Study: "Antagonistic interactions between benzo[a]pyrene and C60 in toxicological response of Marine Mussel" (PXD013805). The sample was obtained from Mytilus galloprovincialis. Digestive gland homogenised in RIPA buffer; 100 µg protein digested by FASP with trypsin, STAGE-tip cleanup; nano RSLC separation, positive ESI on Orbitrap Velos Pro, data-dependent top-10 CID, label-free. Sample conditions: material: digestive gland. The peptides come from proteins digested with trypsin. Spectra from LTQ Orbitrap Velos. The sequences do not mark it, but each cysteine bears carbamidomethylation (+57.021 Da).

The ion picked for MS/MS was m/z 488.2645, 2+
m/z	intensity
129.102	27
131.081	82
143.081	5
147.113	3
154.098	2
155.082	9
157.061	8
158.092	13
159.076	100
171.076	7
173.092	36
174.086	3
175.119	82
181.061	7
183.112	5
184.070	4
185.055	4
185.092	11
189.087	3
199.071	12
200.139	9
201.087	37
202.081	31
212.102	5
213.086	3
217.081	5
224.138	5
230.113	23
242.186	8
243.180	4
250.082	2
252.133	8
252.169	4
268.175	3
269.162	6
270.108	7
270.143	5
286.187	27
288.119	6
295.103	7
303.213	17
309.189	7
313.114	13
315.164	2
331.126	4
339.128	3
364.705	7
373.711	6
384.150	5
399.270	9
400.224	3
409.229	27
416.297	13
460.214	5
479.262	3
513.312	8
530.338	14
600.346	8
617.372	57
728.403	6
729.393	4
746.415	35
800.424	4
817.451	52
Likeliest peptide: SAAESNLKR
Confidence: high
Calculated mass: 974.5145 Da
Intensity explained: 84%
Backbone bonds with an ion: 7 of 8
From protein: aldehyde dehydrogenase (NAD(+)) (MGAL_10B044664, A0A8B6CHV9)
Protein's organism: Mytilus galloprovincialis
Precursor neutral mass: 974.514 Da
Assigned peaks: 131.081 is a2 | 143.081 is internal AA | 158.092 is y1-NH3 | 159.076 is b2 | 173.092 is internal AE-CO | 174.086 is internal SN-CO | 175.119 is y1 | 184.070 is internal SN-H2O | 189.087 is internal ES-CO | 199.071 is internal ES-H2O | 201.087 is internal AE | 202.081 is internal SN | 212.102 is b3-H2O | 217.081 is internal ES | 230.113 is b3 | 242.186 is internal LK | 270.108 is internal AES-H2O | 286.187 is y2-NH3 | 288.119 is internal AES | 303.213 is y2 | 309.189 is y5++ | 313.114 is internal ESN-H2O | 315.164 is internal SNL | 331.126 is internal ESN | 364.705 is y6-H2O++ | 373.711 is y6++ | 399.270 is y3-NH3 | 400.224 is y7-H2O++ | 409.229 is y7++ | 416.297 is y3 | 479.262 is p-H2O++ | 513.312 is y4-NH3 | 530.338 is y4 | 600.346 is y5-NH3 | 617.372 is y5 | 728.403 is y6-H2O | 729.393 is y6-NH3 | 746.415 is y6 | 800.424 is y7-NH3 | 817.451 is y7